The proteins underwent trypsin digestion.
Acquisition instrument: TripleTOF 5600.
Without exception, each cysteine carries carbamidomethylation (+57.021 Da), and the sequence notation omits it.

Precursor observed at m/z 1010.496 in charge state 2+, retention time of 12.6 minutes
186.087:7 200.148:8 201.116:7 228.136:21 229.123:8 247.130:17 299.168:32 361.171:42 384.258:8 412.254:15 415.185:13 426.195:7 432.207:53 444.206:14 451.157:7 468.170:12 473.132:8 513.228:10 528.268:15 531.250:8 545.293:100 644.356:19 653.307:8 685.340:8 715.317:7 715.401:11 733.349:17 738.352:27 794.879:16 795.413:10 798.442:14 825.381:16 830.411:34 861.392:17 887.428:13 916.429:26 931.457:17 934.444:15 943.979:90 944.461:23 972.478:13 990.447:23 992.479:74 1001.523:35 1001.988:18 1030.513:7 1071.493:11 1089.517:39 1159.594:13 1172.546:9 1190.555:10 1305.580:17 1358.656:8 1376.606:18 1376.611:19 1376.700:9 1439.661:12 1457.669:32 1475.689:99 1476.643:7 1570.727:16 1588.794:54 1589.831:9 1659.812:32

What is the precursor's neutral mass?
2018.977 Da, where the mass equals 2 times (m/z − 1.00728).

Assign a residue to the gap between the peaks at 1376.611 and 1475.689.
They sit 99.078 apart, and that matches valine (V) (residue mass 99.068).

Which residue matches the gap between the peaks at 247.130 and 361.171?
The match is asparagine (N): gap 114.041, residue mass 114.043.

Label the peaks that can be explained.
y2 +LD at 247.130; y3 +N at 361.171; y4 +A at 432.207; y5 +I at 545.293; y6 +V at 644.356; y7 +A at 715.401; y8 +D at 830.411; y9 +T at 931.457; y11 +EV at 1159.594; b5 at 444.206; b6 +S at 531.250; b8 +TT at 733.349; b9 +Q at 861.392; b10 +E at 990.447; b11 +V at 1089.517; b12 +T at 1190.555; b13 +D at 1305.580; b14 +A at 1376.611; b15 +V at 1475.689; b16 +I at 1588.794; b17 +A at 1659.812; y4-NH3 at 415.185; y5-NH3 at 528.268; b5-H2O at 426.195; b6-H2O at 513.228; b8-H2O at 715.317; b11-H2O at 1071.493; b12-H2O at 1172.546; b15-H2O at 1457.669; precursor-NH3++ at 1001.988; int AN at 186.087; int NL at 228.136; int IANL at 412.254

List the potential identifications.
DLGGTSTTQEVTDAVIANLD
Estimated confidence: good
Other candidates: -